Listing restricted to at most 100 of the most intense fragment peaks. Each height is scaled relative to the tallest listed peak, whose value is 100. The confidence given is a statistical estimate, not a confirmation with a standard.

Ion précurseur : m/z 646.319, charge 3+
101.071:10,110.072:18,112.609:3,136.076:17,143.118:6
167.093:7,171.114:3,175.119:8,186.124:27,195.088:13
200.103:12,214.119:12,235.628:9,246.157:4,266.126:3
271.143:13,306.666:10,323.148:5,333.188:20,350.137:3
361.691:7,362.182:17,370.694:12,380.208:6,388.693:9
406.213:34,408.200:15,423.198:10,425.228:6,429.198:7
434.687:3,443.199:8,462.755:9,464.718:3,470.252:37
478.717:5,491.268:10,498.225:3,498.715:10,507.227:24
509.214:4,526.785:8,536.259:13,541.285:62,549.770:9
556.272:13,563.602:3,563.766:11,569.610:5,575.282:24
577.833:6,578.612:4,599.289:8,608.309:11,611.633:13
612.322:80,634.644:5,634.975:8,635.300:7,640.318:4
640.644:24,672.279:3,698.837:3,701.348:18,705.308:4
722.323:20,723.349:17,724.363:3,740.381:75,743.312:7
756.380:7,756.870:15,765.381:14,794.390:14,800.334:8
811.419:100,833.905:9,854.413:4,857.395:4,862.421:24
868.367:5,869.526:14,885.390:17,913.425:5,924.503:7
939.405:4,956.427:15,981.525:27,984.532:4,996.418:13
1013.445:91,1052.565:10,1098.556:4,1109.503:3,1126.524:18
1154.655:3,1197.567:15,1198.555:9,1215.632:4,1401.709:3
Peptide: NVGHQGEYAGIAQAAHSAR
Est. probability: 99%
Other candidates: nothing close
Modified residues: none; Elemental formula: C81H125N29O27; Theoretical neutral mass: 1935.9300 Da; Explained intensity: 87%; Cleavages seen: 16 of 18; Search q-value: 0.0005; From protein: Methyl-coenzyme M reductase subunit alpha (mcrA, Q6LWZ5); Residues: 484-502; Species: Methanococcus maripaludis; Termini: one end was not made by the enzyme
Peaks accounted for:
811.419 → y8
1013.445 → b10
612.322 → y6
740.381 → y7
541.285 → y5
470.252 → y4
406.213 → y8^2+
981.525 → y10
186.124 → a2
862.421 → y17^2+
640.644 → precursor-NH3^3+
575.282 → y17^3+
507.227 → b10^2+
333.188 → y3
722.323 → b7
110.072 → imm(H)
701.348 → y14^2+
1126.524 → b11
136.076 → imm(Y)
723.349 → y7-NH3
362.182 → y7-NH3^2+
885.390 → b8
756.870 → y15-NH3^2+
1197.567 → b12
408.200 → b4
956.427 → b9
765.381 → y15^2+
794.390 → y8-NH3
556.272 → y16^3+
195.088 → int(GH)
996.418 → b10-NH3
536.259 → b5
271.143 → b3
370.694 → y7^2+
214.119 → b2
200.103 → int(AQ)
563.766 → b11^2+
608.309 → y12^2+
101.071 → imm(Q)
498.715 → b10-NH3^2+
1052.565 → y11
491.268 → y10^2+
306.666 → y6^2+
235.628 → y4^2+
833.905 → y16^2+
462.755 → y9^2+
175.119 → y1
443.199 → b8^2+
526.785 → y11^2+
599.289 → b12^2+
924.503 → y9
756.380 → y15-H2O^2+
167.093 → int(GH-CO)
361.691 → y7-H2O^2+
143.118 → int(GI-CO)
478.717 → b9^2+
323.148 → int(GHQ)
868.367 → b8-NH3
1215.632 → y12
246.157 → y2
939.405 → b9-NH3
640.318 → precursor-H2O^3+
857.395 → a8
171.114 → int(GI)
350.137 → int(GEY)
698.837 → b14^2+
498.225 → b10-H2O^2+
434.687 → b8-NH3^2+
266.126 → int(HQ)
1109.503 → b11-NH3

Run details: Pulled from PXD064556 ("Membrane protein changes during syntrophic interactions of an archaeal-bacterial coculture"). The study's record names Nitratidesulfovibrio vulgaris str. Hildenborough and Methanococcus maripaludis S2. Experimental condition: treatment: monoculture; material: whole cells; medium: CCMA medium, anaerobic, 37 °C; time: stationary phase. Proteins were proteolysed with trypsin. The mass spectrometer used was Orbitrap Exploris 480, with HCD as the fragmentation method.